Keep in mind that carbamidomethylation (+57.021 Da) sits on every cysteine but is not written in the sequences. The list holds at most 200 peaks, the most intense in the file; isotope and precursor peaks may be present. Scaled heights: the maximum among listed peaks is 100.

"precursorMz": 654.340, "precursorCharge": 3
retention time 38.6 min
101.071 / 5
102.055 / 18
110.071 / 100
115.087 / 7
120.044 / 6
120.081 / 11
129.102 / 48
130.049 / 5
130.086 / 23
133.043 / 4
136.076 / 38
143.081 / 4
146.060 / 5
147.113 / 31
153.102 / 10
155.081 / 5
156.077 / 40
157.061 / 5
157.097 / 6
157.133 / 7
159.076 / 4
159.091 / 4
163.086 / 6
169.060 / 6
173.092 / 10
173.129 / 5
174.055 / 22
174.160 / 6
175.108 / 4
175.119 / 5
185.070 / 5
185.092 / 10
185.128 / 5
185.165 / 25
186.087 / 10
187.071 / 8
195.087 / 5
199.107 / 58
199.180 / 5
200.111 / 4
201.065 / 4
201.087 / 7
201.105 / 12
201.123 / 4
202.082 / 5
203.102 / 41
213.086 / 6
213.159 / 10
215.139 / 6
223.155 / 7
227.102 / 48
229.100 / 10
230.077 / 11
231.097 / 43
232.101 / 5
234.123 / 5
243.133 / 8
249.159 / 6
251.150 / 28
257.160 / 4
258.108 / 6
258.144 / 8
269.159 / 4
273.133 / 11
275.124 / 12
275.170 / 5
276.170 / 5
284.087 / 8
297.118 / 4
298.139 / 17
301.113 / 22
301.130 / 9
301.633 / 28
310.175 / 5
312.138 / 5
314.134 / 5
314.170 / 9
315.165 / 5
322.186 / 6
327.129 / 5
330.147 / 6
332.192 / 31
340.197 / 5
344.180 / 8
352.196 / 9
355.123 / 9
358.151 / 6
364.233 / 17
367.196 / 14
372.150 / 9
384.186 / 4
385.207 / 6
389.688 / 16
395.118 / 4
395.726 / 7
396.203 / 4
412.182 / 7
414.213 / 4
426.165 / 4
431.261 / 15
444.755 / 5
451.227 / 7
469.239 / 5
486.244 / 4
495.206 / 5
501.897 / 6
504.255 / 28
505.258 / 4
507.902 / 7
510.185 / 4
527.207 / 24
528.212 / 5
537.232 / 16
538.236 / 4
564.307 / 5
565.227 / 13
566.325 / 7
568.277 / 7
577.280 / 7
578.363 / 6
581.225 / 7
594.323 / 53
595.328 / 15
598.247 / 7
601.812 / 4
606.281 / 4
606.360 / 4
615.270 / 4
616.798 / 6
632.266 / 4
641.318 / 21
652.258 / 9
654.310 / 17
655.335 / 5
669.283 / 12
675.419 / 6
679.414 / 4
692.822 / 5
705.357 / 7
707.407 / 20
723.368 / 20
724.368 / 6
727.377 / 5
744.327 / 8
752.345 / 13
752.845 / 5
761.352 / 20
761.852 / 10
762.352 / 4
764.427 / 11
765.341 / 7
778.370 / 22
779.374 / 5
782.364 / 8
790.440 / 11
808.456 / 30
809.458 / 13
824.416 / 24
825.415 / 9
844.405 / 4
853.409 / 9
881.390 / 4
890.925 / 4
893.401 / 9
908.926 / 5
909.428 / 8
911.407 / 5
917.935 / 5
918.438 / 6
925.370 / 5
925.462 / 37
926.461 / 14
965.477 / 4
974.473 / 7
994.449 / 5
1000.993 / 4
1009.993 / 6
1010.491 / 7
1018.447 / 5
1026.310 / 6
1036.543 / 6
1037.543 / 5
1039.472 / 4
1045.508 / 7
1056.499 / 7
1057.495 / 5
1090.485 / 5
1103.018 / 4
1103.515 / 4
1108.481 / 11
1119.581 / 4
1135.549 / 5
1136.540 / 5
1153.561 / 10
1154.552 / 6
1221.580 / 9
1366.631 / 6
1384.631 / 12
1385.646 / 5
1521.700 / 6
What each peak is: 147.113 is y1 +K, 275.170 is y2 +Q, 332.192 is y3 +G, 431.261 is y4 +V, 723.368 is y6 +EY, 824.416 is y7 +T, 925.462 is y8 +T, 1056.499 is y9 +M, 1153.561 is y10 +P, 577.280 is y10++, 231.097 is b2 +TE, 344.180 is b3 +I, 594.323 is b5 +LH, 707.407 is b6 +L, 808.456 is b7 +T, 1036.543 is b9 +PM, 129.102 is y1-H2O, 130.086 is y1-NH3, 257.160 is y2-H2O, 258.144 is y2-NH3, 315.165 is y3-NH3, 705.357 is y6-H2O, 1039.472 is y9-NH3, 1135.549 is y10-H2O, 568.277 is y10-H2O++, 213.086 is b2-H2O, 790.440 is b7-H2O, 395.726 is b7-H2O++, 1119.581 is b10-H2O, 203.102 is a2, 566.325 is a5, 679.414 is a6, 312.138 is int(TPM-H2O), 330.147 is int(TPM), 352.196 is int(HLT), 364.233 is int(ILH), 495.206 is int(TTEY), 101.071 is immonium Q, 102.055 is immonium E, 110.071 is immonium H, 136.076 is immonium Y, 232.101 is b2 isotope, 595.328 is b5 isotope, 724.368 is y6 isotope, 809.458 is b7 isotope, 825.415 is y7 isotope, 926.461 is y8 isotope, 1037.543 is b9 isotope, 1057.495 is y9 isotope
Candidate sequences:
* TEILHLTPMTTEYVGQK	99%
Modified residues: none
Calculated mass: 1959.9976 Da
Intensity explained: 38%
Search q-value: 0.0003
Protein: Thrombospondin-2 (thbs2.S, A0A974HHB2)
Protein's organism: Xenopus laevis
Order not shown by the fragments: T1-E2, L4-H5, E12-Y13

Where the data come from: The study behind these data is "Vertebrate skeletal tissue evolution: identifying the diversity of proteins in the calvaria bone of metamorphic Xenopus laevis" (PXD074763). Sample origin: Xenopus laevis. The sample: material: calvaria bone (frontoparietal); time: stage NF60 (metamorphic tadpole). Protease for the digest: trypsin. Mass spectrometer Q Exactive HF-X, fragmentation HCD.